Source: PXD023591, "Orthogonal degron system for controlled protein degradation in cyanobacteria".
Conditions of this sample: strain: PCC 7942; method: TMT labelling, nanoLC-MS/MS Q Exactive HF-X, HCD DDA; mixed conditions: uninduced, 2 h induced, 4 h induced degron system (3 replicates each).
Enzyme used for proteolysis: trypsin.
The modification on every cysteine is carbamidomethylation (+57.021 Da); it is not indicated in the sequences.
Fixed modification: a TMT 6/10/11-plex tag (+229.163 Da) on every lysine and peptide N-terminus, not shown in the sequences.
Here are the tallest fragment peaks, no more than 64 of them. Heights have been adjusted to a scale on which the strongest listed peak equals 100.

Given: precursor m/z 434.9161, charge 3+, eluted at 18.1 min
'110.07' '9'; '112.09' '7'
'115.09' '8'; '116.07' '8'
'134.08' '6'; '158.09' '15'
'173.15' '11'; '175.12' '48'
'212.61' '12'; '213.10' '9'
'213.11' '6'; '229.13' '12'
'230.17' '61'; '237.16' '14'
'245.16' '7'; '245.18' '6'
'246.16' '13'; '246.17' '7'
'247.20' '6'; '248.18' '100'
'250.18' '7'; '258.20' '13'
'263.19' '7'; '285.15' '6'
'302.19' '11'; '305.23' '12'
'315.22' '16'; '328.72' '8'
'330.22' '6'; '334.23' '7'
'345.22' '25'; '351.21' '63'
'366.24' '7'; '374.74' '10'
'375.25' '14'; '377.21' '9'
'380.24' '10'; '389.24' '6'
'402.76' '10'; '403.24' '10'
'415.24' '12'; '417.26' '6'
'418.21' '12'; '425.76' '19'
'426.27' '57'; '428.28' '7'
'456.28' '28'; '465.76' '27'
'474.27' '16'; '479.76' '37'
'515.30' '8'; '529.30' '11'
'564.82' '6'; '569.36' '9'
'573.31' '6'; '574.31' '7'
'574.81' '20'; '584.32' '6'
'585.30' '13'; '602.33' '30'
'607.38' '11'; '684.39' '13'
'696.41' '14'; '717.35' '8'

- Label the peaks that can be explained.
  175.12 y1; 246.16 y2; 345.22 y3; 474.27 y4; 602.33 y5; 717.35 y6; 237.16 b2 2+; 351.21 b4 2+; 415.24 b5 2+; 479.76 b6 2+; 529.30 b7 2+; 564.82 b8 2+; 158.09 y1-NH3; 229.13 y2-NH3; 584.32 y5-H2O; 585.30 y5-NH3; 456.28 b2-NH3; 569.36 b3-NH3; 684.39 b4-NH3; 112.09 immonium R-NH3; 230.17 cleaved tag

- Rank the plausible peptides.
    SRLDQEVAR - near certain, 99%

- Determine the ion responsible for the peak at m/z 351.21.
  The peak at m/z 351.21 comes from b4 2+, that is, the first 4 residues (SRLD), charge 2+.

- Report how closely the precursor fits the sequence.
  The theoretical value, m/z 434.9158, yields a relative error of +0.8 ppm.

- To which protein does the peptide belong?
  Phycobilisome rod linker polypeptide (Synpcc7942_1049, Q31PE0), residues 187 to 195 (not unique: other genes encoding it, 1).

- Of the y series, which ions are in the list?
  y1, y2, y3, y4, y5 and y6.